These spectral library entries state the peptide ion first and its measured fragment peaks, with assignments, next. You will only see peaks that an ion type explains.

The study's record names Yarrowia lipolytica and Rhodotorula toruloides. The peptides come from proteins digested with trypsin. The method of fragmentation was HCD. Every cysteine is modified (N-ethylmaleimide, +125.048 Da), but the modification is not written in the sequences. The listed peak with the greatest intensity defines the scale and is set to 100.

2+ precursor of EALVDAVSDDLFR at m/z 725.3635
<p m="120.08" h="12"/> (imm F)
<p m="171.11" h="7"/> (internal AV)
<p m="173.09" h="3"/> (a2)
<p m="175.12" h="5"/> (y1)
<p m="183.08" h="8"/> (b2-18)
<p m="201.09" h="23"/> (b2)
<p m="296.16" h="10"/> (b3-18)
<p m="314.17" h="26"/> (b3)
<p m="328.18" h="7"/> (internal LVD)
<p m="385.24" h="4"/> (a4)
<p m="395.23" h="8"/> (b4-18)
<p m="413.24" h="7"/> (b4)
<p m="435.27" h="6"/> (y3)
<p m="510.25" h="6"/> (b5-18)
<p m="550.30" h="6"/> (y4)
<p m="581.29" h="5"/> (b6-18)
<p m="599.30" h="5"/> (b6)
<p m="665.32" h="5"/> (y5)
<p m="752.35" h="51"/> (y6)
<p m="851.42" h="29"/> (y7)
<p m="922.46" h="38"/> (y8)
<p m="1037.49" h="100"/> (y9)
<p m="1136.56" h="50"/> (y10)
<p m="1249.62" h="5"/> (y11)
Confidence: secure

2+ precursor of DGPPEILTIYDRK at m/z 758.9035
<p m="129.10" h="6"/> (y1-18)
<p m="130.09" h="7"/> (y1-17)
<p m="136.07" h="12"/> (imm Y)
<p m="147.11" h="10"/> (y1)
<p m="270.11" h="9"/> (b3)
<p m="303.21" h="13"/> (y2)
<p m="496.21" h="11"/> (b5)
<p m="581.30" h="20"/> (y4)
<p m="609.29" h="20"/> (b6)
<p m="624.36" h="10"/> (y10^2)
<p m="672.88" h="100"/> (y11^2)
<p m="694.39" h="8"/> (y5)
<p m="701.39" h="39"/> (y12^2)
<p m="722.36" h="6"/> (b7)
<p m="749.89" h="16"/> (prec-18^2)
<p m="795.43" h="32"/> (y6)
<p m="908.52" h="36"/> (y7)
<p m="1021.60" h="23"/> (y8)
<p m="1150.63" h="13"/> (y9)
<p m="1247.69" h="69"/> (y10)
Confidence: secure

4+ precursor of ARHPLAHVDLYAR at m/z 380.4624
<p m="110.07" h="100"/> (imm H)
<p m="136.07" h="25"/> (imm Y)
<p m="175.12" h="31"/> (y1)
<p m="181.11" h="14"/> (internal AH-28)
<p m="183.10" h="12"/> (b3^2)
<p m="183.15" h="10"/> (internal PL-28)
<p m="209.10" h="8"/> (internal AH)
<p m="211.12" h="26"/> (b2-17)
<p m="211.14" h="5"/> (internal PL)
<p m="215.10" h="6"/> (internal VD)
<p m="228.14" h="33"/> (b2)
<p m="229.13" h="7"/> (y2-17)
<p m="246.15" h="23"/> (y2)
<p m="261.82" h="7"/> (b7^3)
<p m="323.69" h="5"/> (b6^2)
<p m="333.18" h="27"/> (b9^3)
<p m="337.21" h="9"/> (a3)
<p m="348.18" h="5"/> (b3-17)
<p m="352.16" h="8"/> (internal HVD)
<p m="365.20" h="30"/> (b3)
<p m="385.55" h="15"/> (y10^3)
<p m="392.22" h="28"/> (b7^2)
<p m="409.22" h="48"/> (y3)
<p m="419.24" h="15"/> (internal HPLA)
<p m="423.20" h="8"/> (internal AHVD)
<p m="437.23" h="20"/> (y7^2)
<p m="472.75" h="6"/> (y8^2)
<p m="499.27" h="34"/> (b9^2)
<p m="520.29" h="10"/> (y9-18^2)
<p m="522.30" h="54"/> (y4)
<p m="529.29" h="6"/> (y9^2)
<p m="547.34" h="7"/> (a5)
<p m="575.34" h="12"/> (b5)
<p m="577.81" h="6"/> (y10^2)
<p m="618.38" h="14"/> (a6)
<p m="633.33" h="7"/> (internal PLAHVD)
<p m="637.33" h="70"/> (y5)
<p m="646.37" h="53"/> (b6)
<p m="736.39" h="24"/> (y6)
<p m="873.46" h="5"/> (y7)
<p m="944.49" h="7"/> (y8)
Confidence: secure

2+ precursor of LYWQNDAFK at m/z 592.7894
<p m="120.08" h="4"/> (imm F)
<p m="129.10" h="4"/> (y1-18)
<p m="130.09" h="2"/> (y1-17)
<p m="136.08" h="37"/> (imm Y)
<p m="147.11" h="6"/> (y1)
<p m="159.09" h="23"/> (imm W)
<p m="249.16" h="60"/> (a2)
<p m="277.15" h="14"/> (b2)
<p m="294.18" h="5"/> (y2)
<p m="301.11" h="2"/> (internal NDA)
<p m="315.15" h="4"/> (internal WQ)
<p m="322.15" h="2"/> (internal YW-28)
<p m="350.15" h="3"/> (internal YW)
<p m="365.22" h="5"/> (y3)
<p m="446.20" h="12"/> (y7-17^2)
<p m="454.72" h="15"/> (y7^2)
<p m="463.23" h="2"/> (b3)
<p m="480.24" h="3"/> (y4)
<p m="536.25" h="7"/> (y8^2)
<p m="544.22" h="2"/> (internal WQND)
<p m="583.78" h="2"/> (prec-18^2)
<p m="704.33" h="3"/> (y6-18)
<p m="705.32" h="11"/> (y6-17)
<p m="722.35" h="28"/> (y6)
<p m="873.39" h="2"/> (b7-18)
<p m="891.40" h="5"/> (b7)
<p m="908.43" h="100"/> (y7)
<p m="1071.49" h="20"/> (y8)
Confidence: secure

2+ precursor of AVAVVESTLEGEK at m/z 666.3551
<p m="129.10" h="7"/> (y1-18)
<p m="143.12" h="72"/> (a2)
<p m="147.11" h="5"/> (y1)
<p m="171.11" h="69"/> (b2)
<p m="171.15" h="7"/> (internal VV-28)
<p m="199.14" h="5"/> (internal VV)
<p m="201.12" h="8"/> (internal VE-28)
<p m="229.12" h="6"/> (internal VE)
<p m="242.15" h="77"/> (b3)
<p m="270.18" h="12"/> (internal VAV)
<p m="313.22" h="25"/> (a4)
<p m="333.18" h="18"/> (y3)
<p m="341.22" h="33"/> (b4)
<p m="462.22" h="13"/> (y4)
<p m="676.35" h="8"/> (y6)
<p m="763.38" h="38"/> (y7)
<p m="874.42" h="8"/> (y8-18)
<p m="892.42" h="72"/> (y8)
<p m="991.49" h="100"/> (y9)
<p m="1090.56" h="28"/> (y10)
<p m="1161.60" h="47"/> (y11)
Confidence: secure